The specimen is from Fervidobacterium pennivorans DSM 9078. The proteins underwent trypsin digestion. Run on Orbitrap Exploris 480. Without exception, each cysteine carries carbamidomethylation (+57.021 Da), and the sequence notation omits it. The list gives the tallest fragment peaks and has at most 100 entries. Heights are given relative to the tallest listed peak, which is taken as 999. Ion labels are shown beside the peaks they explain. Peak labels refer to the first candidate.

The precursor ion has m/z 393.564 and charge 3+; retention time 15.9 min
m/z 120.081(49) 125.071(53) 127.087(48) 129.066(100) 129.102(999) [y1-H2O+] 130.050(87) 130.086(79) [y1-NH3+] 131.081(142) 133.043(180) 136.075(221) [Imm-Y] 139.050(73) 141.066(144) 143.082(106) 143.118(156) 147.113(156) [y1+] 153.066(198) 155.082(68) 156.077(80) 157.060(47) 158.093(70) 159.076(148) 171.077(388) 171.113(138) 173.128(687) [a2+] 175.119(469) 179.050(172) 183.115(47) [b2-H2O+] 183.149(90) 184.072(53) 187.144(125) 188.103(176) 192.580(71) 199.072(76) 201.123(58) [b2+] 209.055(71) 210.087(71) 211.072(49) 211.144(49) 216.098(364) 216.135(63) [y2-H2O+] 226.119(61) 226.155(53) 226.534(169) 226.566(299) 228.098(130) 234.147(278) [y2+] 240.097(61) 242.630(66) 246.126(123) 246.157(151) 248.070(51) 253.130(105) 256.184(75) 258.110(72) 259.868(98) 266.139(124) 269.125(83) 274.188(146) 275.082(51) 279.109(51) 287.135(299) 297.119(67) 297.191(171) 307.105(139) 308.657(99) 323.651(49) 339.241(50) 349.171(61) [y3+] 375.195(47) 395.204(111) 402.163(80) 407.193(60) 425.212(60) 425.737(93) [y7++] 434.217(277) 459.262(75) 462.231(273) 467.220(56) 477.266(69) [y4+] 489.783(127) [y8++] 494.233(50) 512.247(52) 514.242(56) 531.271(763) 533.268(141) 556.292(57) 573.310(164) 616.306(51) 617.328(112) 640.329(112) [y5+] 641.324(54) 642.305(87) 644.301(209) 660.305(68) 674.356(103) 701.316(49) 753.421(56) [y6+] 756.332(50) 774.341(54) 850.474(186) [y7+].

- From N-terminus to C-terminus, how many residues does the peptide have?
  Peptide length = 10 residues.

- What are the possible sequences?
  1. SIKPIYKDSK | 0.99

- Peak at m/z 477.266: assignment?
  m/z 477.266: y4+, the last 4 residues (KDSK), charge 1+.

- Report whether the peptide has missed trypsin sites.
  1 missed: after K7.

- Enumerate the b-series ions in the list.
  b2.

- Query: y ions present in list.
  y1, y2, y3, y4, y5, y6, y7 and y8.